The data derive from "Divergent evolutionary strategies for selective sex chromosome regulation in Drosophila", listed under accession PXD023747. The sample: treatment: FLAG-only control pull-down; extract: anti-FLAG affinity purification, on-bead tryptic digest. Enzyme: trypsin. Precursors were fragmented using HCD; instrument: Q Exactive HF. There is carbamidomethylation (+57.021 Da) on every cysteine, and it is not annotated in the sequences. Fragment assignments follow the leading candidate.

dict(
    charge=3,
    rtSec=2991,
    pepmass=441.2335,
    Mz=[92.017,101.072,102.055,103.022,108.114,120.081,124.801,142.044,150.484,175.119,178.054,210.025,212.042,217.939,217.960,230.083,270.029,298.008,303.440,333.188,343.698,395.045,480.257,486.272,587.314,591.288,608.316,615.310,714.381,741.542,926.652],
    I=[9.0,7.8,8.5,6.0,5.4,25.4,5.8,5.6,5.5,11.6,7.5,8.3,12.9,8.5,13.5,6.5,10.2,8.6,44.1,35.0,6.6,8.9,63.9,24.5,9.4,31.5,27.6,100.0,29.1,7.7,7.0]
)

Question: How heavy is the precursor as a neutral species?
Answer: 1320.679 Da, the result of (m/z minus 1.00728) times 3.

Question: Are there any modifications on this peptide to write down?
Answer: No.

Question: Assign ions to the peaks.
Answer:
101.072,imm(Q)
102.055,imm(E)
120.081,imm(F)
175.119,y1
333.188,y3
480.257,y4
486.272,b4
587.314,a5
591.288,y5-NH3
608.316,y5
615.310,b5
714.381,b6

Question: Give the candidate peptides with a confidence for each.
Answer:
- TRIDEVQFGTR - confident, 99%